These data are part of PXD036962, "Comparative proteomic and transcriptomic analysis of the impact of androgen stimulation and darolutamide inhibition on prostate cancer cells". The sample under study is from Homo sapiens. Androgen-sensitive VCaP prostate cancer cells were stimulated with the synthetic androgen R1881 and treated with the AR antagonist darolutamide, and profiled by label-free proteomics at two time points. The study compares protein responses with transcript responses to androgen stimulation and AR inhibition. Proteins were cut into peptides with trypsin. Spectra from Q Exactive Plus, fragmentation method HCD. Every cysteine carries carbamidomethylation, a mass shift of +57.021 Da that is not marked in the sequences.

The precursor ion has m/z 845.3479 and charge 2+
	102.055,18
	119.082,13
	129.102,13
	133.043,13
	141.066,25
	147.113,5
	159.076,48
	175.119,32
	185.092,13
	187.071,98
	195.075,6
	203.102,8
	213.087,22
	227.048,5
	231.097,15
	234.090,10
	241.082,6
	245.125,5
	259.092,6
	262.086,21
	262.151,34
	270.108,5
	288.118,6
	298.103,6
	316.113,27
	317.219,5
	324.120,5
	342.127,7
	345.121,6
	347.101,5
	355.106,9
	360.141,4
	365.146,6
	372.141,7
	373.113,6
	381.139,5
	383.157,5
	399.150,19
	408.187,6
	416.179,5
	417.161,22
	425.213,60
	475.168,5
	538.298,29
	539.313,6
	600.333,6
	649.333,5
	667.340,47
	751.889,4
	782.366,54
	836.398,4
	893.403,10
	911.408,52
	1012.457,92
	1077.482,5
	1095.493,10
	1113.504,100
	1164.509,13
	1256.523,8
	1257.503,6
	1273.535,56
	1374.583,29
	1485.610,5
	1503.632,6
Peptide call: GEETCTTEDEIYSR (99%)
Monoisotopic mass: 1688.6836 Da; Backbone bonds with an ion: 12 of 13; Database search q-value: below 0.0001; From protein: Zinc finger protein 615 (ZNF615, Q8N8J6); Taxon: Homo sapiens; Observed mass: 1688.681 Da; Residues the ladder does not order: G1-E2
Peaks accounted for: {"imm E": 102.055, "imm C(cam)": 133.043, "a2": 159.076, "y1": 175.119, "internal-TT-H2O": 185.092, "b2": 187.071, "internal-TT": 203.102, "internal-ET-H2O": 213.087, "internal-ET": 231.097, "internal-TC-CO": 234.090, "internal-EE-H2O": 241.082, "y2-NH3": 245.125, "internal-EE": 259.092, "internal-TC": 262.086, "y2": 262.151, "a3": 288.118, "b3-H2O": 298.103, "b3": 316.113, "internal-EET-H2O": 342.127, "internal-EET": 360.141, "b4-H2O": 399.150, "y3-NH3": 408.187, "b4": 417.161, "y3": 425.213, "internal-TEDE": 475.168, "y4": 538.298, "y5-H2O": 649.333, "y5": 667.340, "y6": 782.366, "y7-H2O": 893.403, "y7": 911.408, "y8": 1012.457, "y9-H2O": 1095.493, "y9": 1113.504, "y10": 1273.535, "y11": 1374.583, "y12-H2O": 1485.610, "y12": 1503.632}